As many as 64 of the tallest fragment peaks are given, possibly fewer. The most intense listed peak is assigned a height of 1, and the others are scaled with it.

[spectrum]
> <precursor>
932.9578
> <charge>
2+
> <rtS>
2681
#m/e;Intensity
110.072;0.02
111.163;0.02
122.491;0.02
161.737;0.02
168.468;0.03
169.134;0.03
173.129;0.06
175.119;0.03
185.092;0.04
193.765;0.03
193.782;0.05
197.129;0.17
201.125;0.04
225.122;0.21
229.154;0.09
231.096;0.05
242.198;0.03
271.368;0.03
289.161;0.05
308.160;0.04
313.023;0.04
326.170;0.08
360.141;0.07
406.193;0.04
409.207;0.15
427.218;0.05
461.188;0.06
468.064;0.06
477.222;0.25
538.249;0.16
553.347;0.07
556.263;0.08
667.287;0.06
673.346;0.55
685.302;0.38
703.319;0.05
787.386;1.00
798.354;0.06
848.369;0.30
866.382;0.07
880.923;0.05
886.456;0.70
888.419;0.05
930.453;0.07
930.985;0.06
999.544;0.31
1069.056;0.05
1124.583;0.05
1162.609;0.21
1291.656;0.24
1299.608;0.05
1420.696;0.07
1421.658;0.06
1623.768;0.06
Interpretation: [+42.0106]-TVTTEEYLVNPVGMNR
Chance of being right: 0.99
PTMs: acetylation on the N-terminus
Calculated mass: 1863.9037 Da
Precursor mass error: -1.4 ppm
Share of listed intensity explained: 77%
Cleavages seen: 10 of 15
From protein: Sex comb on midleg-like protein 4 (SCML4, Q8N228)
Residues: 230-245
Organism: Homo sapiens
Neutral mass: 1863.901 Da
Identified fragments: y1 175.119, y2 289.161, y4 477.222, y6 673.346, y7 787.386, y8 886.456, y9 999.544, y10 1162.609, y11 1291.656, y12 1420.696, b6 703.319, b7 866.382, b2-H2O 225.122, b3-H2O 326.170, b4-H2O 427.218, b5-H2O 556.263, b6-H2O 685.302, b7-H2O 848.369, internal PV-CO 169.134, internal VT-CO 173.129, internal PV 197.129, internal VT 201.125, internal TE 231.096, internal TEE 360.141, internal TTEE 461.188

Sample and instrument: The sample was sourced from Homo sapiens. The digest was prepared with trypsin. Tandem mass spectra were obtained by HCD.